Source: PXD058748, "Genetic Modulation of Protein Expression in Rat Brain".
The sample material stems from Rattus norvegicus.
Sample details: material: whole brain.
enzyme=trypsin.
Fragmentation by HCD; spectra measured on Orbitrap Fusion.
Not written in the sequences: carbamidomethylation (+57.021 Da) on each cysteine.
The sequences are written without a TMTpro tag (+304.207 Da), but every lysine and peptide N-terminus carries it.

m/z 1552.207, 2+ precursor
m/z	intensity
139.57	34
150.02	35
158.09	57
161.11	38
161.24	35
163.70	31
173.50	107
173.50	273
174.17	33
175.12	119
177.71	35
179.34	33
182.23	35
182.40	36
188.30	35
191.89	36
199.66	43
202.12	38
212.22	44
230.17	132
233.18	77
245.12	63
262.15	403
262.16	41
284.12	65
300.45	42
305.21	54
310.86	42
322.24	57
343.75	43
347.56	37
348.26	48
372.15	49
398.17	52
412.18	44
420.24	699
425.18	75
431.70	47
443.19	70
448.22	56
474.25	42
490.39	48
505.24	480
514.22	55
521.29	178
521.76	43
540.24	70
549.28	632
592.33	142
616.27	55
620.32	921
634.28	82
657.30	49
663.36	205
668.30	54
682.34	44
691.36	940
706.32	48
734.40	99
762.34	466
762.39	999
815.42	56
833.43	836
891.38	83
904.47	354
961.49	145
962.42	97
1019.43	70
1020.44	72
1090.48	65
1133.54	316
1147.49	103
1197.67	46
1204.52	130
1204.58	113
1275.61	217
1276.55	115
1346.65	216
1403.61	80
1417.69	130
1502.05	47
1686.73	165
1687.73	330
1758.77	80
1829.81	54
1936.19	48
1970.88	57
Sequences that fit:
1. DEAAAAAGGDAAAAPGEQAGGAGAEGAEGGESR, probability 99%
Elemental formula: C117[13C]7H196N38[15N]2O53
Cleavages seen: 26 of 32
Organism: Rattus norvegicus
Fragment matches:
158.09: y1-NH3
175.12: y1
245.12: y2-NH3
262.15: y2
284.12: int. PGE
305.21: whole tag
412.18: int. PGEQ
420.24: b1
448.22: y4
505.24: y5
521.29: a2
540.24: int. PGEQAG
549.28: b2
592.33: a3
616.27: y6-H2O
620.32: b3
634.28: y6
663.36: a4
691.36: b4
734.40: a5
762.34: y8
762.39: b5
815.42: b6-H2O
833.43: b6
891.38: y9
904.47: b7
961.49: b8
962.42: y10
1019.43: y11
1020.44: y11 iso1
1090.48: y12
1133.54: b10
1147.49: y13
1204.52: y14
1204.58: b11
1275.61: b12
1346.65: b13
1403.61: y16
1417.69: b14
1686.73: y19
1687.73: y19 iso1
1970.88: y23